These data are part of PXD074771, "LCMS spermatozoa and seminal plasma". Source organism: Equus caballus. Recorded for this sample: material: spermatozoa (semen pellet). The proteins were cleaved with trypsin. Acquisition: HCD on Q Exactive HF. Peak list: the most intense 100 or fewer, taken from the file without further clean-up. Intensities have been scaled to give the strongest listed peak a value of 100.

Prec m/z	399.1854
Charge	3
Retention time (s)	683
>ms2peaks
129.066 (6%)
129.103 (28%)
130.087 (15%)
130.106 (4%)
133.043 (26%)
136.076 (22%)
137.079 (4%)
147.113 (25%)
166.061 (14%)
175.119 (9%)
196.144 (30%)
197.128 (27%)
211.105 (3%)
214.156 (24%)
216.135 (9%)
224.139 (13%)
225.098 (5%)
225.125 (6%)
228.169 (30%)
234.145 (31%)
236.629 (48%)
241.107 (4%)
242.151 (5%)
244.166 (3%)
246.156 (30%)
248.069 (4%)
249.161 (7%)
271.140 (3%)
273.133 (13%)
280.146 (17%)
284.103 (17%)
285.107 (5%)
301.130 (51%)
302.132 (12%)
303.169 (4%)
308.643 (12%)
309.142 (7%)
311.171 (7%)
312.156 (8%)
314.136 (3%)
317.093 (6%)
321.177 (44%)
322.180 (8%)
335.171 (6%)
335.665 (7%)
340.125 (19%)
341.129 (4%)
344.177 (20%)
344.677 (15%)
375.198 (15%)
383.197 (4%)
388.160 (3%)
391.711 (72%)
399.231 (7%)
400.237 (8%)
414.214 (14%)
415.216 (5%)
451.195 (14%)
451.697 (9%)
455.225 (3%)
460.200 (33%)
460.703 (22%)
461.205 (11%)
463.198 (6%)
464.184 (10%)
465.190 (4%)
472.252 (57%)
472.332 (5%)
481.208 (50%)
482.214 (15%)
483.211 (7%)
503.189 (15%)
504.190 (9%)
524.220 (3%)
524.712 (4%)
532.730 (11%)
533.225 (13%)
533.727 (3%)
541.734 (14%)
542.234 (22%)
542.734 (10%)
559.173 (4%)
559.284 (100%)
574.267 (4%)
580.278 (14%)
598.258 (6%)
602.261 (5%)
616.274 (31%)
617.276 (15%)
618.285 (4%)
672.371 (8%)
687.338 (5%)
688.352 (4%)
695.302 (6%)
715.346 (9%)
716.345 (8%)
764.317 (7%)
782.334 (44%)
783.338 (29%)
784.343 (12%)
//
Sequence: LYHSDVC(cam)SSK [99%]
Mods: carbamidomethylation on C7
Theoretical neutral mass: 1194.5339 Da
Mass error: +0.4 ppm
Intensity explained: 48%
Bond coverage: 9 of 9
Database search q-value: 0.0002
Species: Equus caballus
Order not shown by the fragments: none
Identified fragments:
129.103,y1-H2O
130.087,y1-NH3
130.106,y1-H2O iso1
133.043,immonium C(cam)
136.076,immonium Y
137.079,immonium Y iso1
147.113,y1
216.135,y2-H2O
234.145,y2
241.107,y4^2
249.161,a2
302.132,internal-SDV
303.169,y3-H2O
308.643,b5^2
309.142,b5^2 iso1
321.177,y3
322.180,y3 iso1
340.125,internal-HSD
341.129,internal-HSD iso1
388.160,internal-YHS
414.214,b3
415.216,b3 iso1
451.195,y8-H2O^2
451.697,y8-H2O^2 iso1
460.200,y8^2
460.703,y8^2 iso1
461.205,y8^2 iso2
463.198,y4-H2O
464.184,y4-NH3
465.190,y4-NH3 iso1
481.208,y4
482.214,y4 iso1
503.189,internal-YHSD
504.190,internal-YHSD iso1
532.730,y9-H2O^2
533.225,y9-NH3^2
533.727,y9-NH3^2 iso1
541.734,y9^2
580.278,y5
598.258,b5-H2O
616.274,b5
617.276,b5 iso1
618.285,b5 iso2
695.302,y6
715.346,b6
716.345,b6 iso1
764.317,y7-H2O
782.334,y7
783.338,y7 iso1
784.343,y7 iso2